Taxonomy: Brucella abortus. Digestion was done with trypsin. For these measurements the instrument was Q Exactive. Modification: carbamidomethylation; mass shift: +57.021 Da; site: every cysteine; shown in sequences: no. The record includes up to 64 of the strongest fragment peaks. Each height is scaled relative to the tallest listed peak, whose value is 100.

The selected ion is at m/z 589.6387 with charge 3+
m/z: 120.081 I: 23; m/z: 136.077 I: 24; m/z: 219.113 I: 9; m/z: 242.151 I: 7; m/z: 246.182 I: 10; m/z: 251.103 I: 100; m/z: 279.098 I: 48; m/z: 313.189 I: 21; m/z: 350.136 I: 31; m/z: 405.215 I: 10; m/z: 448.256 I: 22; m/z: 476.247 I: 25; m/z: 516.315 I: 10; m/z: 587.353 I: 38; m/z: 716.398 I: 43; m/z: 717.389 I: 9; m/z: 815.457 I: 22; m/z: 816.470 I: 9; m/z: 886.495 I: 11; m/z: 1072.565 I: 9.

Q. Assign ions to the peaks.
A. 246.182 -> y2 +VK, 516.315 -> y5 +GNV, 587.353 -> y6 +A, 716.398 -> y7 +E, 815.457 -> y8 +V, 886.495 -> y9 +A, 1072.565 -> y11 +DA, 279.098 -> b2 +DY, 350.136 -> b3 +A, 251.103 -> a2, 219.113 -> int. AF, 242.151 -> int. AAV, 313.189 -> int. NVV, 120.081 -> imm(F), 136.077 -> imm(Y)

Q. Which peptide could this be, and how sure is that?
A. DYAFVVDAAVEAGNVVK [99%]